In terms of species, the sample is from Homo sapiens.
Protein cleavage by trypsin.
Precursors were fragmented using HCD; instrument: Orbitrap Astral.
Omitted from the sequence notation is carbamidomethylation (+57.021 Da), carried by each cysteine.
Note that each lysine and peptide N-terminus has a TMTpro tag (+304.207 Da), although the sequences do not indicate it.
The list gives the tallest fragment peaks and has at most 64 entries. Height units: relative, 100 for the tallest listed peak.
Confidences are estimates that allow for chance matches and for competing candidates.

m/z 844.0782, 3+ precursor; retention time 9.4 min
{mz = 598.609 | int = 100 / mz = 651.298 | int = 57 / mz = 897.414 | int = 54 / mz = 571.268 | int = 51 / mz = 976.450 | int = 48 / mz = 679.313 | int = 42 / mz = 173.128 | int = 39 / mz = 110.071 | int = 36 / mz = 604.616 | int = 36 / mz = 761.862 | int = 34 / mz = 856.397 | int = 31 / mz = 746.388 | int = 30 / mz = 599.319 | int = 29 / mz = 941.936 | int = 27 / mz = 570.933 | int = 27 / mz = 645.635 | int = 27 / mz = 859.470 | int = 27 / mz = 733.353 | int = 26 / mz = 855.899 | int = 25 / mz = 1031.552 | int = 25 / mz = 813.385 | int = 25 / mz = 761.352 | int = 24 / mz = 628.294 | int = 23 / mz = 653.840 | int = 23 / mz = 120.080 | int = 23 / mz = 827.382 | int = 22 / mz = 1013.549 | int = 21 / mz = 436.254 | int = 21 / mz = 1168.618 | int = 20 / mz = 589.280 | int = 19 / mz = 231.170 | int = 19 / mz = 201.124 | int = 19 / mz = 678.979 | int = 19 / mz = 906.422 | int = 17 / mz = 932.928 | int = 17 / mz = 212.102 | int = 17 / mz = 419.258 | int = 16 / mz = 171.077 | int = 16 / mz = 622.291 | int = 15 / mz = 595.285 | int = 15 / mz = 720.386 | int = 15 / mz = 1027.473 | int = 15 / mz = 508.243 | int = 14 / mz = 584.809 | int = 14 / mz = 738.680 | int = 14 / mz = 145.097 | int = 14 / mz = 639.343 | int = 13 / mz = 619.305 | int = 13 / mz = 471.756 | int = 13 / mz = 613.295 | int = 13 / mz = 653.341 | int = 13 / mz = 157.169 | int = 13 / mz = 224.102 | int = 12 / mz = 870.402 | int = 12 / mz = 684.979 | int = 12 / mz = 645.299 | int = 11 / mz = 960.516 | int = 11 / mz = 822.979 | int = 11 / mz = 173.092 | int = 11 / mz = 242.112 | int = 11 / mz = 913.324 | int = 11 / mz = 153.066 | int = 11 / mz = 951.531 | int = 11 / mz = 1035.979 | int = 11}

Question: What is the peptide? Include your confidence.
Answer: MYFLTAHHCGMGTASTAASIV, 0.99

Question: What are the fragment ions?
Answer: y2 = 231.170 | b1 = 436.254 | b2 = 599.319 | b3 = 746.388 | b4 = 859.470 | b5 = 960.516 | b6 = 1031.552 | b7 = 1168.618 | b7²⁺ = 584.809 | b8²⁺ = 653.341 | b9²⁺ = 733.353 | b10²⁺ = 761.862 | b11²⁺ = 827.382 | b12²⁺ = 855.899 | b13²⁺ = 906.422 | b14²⁺ = 941.936 | b16²⁺ = 1035.979 | b6-H2O = 1013.549 | b13-H2O²⁺ = 897.414 | b14-H2O²⁺ = 932.928 | b15-H2O²⁺ = 976.450 | immonium H = 110.071 | immonium F = 120.080 | b12²⁺+i = 856.397

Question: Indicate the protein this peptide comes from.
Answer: Protease 1 (P15636, Achromobacter lyticus), residues 255 to 275.

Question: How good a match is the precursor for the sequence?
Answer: Error in ppm: -0.5 (calculated m/z 844.0786).